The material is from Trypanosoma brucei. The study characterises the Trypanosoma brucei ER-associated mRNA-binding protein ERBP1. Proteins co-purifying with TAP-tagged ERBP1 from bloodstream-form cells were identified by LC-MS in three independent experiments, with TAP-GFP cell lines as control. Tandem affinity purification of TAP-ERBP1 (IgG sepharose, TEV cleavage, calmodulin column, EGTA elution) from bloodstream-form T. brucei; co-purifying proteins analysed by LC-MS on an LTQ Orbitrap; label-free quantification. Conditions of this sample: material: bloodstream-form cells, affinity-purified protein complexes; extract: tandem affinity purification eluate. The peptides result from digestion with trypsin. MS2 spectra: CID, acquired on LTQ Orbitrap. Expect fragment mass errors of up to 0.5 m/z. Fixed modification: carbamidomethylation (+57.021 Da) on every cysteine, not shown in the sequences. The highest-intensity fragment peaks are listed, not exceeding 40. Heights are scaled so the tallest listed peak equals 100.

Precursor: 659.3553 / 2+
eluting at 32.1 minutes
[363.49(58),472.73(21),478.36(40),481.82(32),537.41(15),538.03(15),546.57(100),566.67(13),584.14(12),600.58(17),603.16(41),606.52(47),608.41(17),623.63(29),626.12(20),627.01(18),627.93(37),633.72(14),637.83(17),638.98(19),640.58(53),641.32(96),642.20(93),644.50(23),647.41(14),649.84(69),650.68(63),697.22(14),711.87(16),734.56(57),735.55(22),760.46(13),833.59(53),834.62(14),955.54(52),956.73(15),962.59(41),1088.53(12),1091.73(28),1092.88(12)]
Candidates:
1. LLEEVQKDTSR, probability 0.99
Formula: C55H96N16O21
Theoretical neutral mass: 1316.6936 Da
Precursor mass error: +1.9 ppm
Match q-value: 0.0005
Protein match: Uncharacterized protein (Tb09.211.1150, Q38E40)
Neutral mass: 1316.696 Da
Peak identities: 363.49 [y3]; 478.36 [y4]; 481.82 [y8²⁺]; 546.57 [y9²⁺]; 603.16 [y10²⁺]; 606.52 [y5]; 734.56 [y6]; 735.55 [y6 isotope]; 833.59 [y7]; 834.62 [y7 isotope]; 955.54 [b8]; 956.73 [b8 isotope]; 962.59 [y8]; 1091.73 [y9]; 1092.88 [y9 isotope]